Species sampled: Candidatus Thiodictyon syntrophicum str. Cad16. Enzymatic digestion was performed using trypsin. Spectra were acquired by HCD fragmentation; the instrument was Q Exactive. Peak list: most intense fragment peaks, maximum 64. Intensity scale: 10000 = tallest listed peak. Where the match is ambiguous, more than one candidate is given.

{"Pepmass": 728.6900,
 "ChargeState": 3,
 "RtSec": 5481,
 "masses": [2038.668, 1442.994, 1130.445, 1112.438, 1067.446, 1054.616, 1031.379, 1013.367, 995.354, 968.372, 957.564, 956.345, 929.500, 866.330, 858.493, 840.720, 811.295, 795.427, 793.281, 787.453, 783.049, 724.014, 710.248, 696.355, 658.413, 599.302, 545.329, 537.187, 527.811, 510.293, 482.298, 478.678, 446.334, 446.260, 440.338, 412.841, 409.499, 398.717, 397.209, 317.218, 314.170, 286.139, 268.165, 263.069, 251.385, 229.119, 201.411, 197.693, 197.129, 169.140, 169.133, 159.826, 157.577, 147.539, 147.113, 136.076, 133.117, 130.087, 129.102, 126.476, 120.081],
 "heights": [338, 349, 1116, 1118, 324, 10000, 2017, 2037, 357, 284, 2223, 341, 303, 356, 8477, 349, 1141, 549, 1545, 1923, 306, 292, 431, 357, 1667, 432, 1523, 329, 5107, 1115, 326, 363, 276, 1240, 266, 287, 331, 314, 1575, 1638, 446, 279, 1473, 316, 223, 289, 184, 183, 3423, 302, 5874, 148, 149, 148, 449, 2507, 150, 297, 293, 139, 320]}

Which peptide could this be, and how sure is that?
FGGDM(+15.99)GETYGVPVAEIVEGIK
Assignment confidence: 0.99

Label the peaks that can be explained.
| m/z | ion |
|---|---|
| 147.113 | y1 |
| 317.218 | y3 |
| 446.260 | y4 |
| 545.329 | y5 |
| 658.413 | y6 |
| 787.453 | y7 |
| 858.493 | y8 |
| 957.564 | y9 |
| 1054.616 | y10 |
| 527.811 | y10(2+) |
| 710.248 | b7 |
| 811.295 | b8 |
| 1031.379 | b10 |
| 1130.445 | b11 |
| 129.102 | y1-H2O |
| 130.087 | y1-NH3 |
| 793.281 | b8-H2O |
| 956.345 | b9-H2O |
| 1013.367 | b10-H2O |
| 1112.438 | b11-H2O |
| 169.133 | VP-CO internal |
| 197.129 | VP internal |
| 229.119 | VE internal |
| 263.069 | DM(+15.99) internal |
| 268.165 | PVA internal |
| 286.139 | VEG internal |
| 314.170 | AEI internal |
| 397.209 | PVAE internal |
| 510.293 | PVAEI internal |
| 120.081 | Imm-F |
| 136.076 | Imm-Y |

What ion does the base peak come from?
Identity of m/z 1054.616: y10 - the last 10 residues (PVAEIVEGIK), charge 1+.

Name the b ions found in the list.
b7, b8, b10 and b11.

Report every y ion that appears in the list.
y1, y3, y4, y5, y6, y7, y8, y9 and y10.